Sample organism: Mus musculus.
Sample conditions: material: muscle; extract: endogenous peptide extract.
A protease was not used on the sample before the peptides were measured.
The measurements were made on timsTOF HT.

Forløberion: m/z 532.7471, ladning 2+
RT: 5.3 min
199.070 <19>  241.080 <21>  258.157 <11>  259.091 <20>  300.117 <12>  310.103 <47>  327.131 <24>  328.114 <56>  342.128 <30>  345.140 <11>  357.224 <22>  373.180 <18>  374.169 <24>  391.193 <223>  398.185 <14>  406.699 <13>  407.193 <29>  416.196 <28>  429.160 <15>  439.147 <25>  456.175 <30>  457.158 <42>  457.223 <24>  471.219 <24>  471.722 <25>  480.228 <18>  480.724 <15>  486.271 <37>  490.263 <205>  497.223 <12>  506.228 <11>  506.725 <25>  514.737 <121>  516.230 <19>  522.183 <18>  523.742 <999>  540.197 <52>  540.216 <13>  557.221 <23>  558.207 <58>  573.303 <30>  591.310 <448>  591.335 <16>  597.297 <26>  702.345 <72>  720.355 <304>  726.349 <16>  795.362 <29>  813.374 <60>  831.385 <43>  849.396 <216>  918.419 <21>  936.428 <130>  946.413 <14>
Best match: QSEETVRES (prob. 0.99)
Error: +1.4 ppm
Matched intensity: 85%
Backbone bonds with an ion: 7 of 8
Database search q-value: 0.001
Source protein: Seminal vesicle secretory protein 4 (Svs4, P18419)
Residues: 30-38
Protein's organism: Mus musculus
Observed mass: 1063.480 Da
Matched peaks:
199.07 b2-NH3
241.08 internal-EE-H2O
259.09 internal-EE
327.13 b3-H2O
328.11 b3-NH3
345.14 b3
357.22 internal-TVR
373.18 y3-H2O
374.17 y3-NH3
391.19 y3
406.70 b7-H2O++
407.19 b7-NH3++
416.20 y7-H2O++
456.18 b4-H2O
457.16 b4-NH3
471.22 b8-H2O++
471.72 b8-H2O++ isotope
480.23 b8++
486.27 internal-ETVR
490.26 y4
523.74 p-H2O++
557.22 b5-H2O
558.21 b5-NH3
573.30 y5-H2O
591.31 y5
702.35 y6-H2O
720.36 y6
813.37 b7-NH3
831.39 y7-H2O
849.40 y7
918.42 y8-H2O
936.43 y8